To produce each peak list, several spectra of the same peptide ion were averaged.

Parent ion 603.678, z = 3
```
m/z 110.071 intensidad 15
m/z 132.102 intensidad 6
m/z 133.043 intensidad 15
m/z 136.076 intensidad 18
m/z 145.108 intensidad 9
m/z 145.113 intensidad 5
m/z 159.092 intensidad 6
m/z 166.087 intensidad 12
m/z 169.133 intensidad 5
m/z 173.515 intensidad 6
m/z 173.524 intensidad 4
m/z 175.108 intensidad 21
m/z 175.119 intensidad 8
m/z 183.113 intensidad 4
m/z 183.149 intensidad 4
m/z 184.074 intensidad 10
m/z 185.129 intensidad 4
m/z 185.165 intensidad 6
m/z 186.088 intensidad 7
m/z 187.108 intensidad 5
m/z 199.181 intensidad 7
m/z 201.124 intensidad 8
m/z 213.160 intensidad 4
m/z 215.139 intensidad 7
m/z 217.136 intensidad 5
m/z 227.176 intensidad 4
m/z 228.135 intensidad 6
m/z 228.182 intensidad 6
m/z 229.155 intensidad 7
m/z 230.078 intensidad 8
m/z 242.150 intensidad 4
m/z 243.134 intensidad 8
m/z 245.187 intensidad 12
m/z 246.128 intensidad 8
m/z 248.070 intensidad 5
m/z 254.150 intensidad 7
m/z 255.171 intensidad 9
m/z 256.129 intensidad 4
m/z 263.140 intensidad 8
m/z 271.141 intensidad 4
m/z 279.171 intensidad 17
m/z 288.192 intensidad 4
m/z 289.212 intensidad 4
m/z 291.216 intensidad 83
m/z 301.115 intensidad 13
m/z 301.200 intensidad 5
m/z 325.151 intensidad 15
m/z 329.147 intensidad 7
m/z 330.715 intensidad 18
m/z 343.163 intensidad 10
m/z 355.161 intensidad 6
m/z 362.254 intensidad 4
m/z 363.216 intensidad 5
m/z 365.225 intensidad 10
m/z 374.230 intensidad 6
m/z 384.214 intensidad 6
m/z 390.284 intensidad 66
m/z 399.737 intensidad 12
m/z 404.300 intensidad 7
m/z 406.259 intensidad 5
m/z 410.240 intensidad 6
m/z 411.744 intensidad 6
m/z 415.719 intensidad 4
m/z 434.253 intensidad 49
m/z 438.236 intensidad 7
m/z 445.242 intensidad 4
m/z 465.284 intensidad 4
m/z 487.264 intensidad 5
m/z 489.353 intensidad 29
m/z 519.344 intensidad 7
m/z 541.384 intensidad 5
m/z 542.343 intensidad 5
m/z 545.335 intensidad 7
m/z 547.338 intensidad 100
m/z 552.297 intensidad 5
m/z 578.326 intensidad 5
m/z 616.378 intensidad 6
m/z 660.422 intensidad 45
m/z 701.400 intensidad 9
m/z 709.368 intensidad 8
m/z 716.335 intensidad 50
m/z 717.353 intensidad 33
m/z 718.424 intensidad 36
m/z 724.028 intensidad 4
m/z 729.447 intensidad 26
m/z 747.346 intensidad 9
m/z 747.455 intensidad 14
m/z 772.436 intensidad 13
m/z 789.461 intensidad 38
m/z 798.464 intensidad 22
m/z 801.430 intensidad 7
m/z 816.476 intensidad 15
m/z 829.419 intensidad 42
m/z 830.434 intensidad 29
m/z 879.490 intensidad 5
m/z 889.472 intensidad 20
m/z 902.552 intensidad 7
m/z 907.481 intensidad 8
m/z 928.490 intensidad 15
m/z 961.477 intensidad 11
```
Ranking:
- (itraq4)-AFALLSC(cam)IANDVVK(itraq4) (0.99)
Modified residues: an iTRAQ 4-plex tag on the N-terminus, carbamidomethylation on C7 and an iTRAQ 4-plex tag on K14
Formula: C76[13C]6H137N19[15N]2O22S
Intensity explained: 50%
Bonds covered: 11 of 13
Ions assigned:
ion	m/z
immonium C(cam)	133.043
tag ion	145.108
int LS-H2O	183.113
int AL	185.129
int AN	186.088
int LL-CO	199.181
int LS	201.124
int LL	227.176
int ND	230.078
int SC(cam)	248.070
y1	291.216
int AND	301.115
int NDV	329.147
b2	363.216
y2	390.284
a3	406.259
b3	434.253
y3	489.353
a4	519.344
b4	547.338
b5	660.422
y5-NH3	701.400
y5	718.424
b6-H2O	729.447
b6	747.455
y6-NH3	772.436
y6	789.461
a7	879.490
b7-H2O	889.472
y7	902.552
b7	907.481

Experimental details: The sample was obtained from Plasmodium falciparum. Fragmented using HCD.